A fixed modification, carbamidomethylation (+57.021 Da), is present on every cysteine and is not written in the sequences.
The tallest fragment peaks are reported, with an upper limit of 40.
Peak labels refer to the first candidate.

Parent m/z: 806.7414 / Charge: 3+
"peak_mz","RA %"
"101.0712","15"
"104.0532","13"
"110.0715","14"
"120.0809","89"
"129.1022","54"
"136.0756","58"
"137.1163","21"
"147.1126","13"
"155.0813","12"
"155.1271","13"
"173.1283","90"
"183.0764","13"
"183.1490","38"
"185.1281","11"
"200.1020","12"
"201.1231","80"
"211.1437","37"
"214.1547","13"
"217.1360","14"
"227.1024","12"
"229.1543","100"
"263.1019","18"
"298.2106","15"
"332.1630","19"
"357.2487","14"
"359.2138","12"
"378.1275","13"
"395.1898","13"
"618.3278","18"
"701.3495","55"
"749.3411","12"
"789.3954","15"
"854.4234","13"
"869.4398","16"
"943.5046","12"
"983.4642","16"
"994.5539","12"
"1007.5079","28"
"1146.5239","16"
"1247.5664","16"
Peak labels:
ion	m/z
immonium M	104.0532
y1-H2O	129.1022
immonium Y	136.0756
y1	147.1126
a2	173.1283
b2	201.1231
b3	332.1630
y7	854.4234
y8	983.4642
y9	1146.5239
y10	1247.5664
Peptide: TVMIAAISPSSLTYEDTYNTLK
ID confidence: high
Modified residues: none | Protein's organism: Homo sapiens | Neutral mass: 2417.202 Da | Stretches of unproven order: T1-V2, I4-L12, D16-L21

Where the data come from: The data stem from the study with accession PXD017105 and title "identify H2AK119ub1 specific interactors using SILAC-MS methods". Material from Homo sapiens was analysed. Sample conditions: strain: HEK293T; material: nuclear extract pull-down; extract: mononucleosome pull-down, in-gel digest; bait: H2AK119ub1 mononucleosome and unmodified H2A mononucleosome mixed. The digesting enzyme was trypsin. Instrument: Q Exactive (fragmentation by HCD).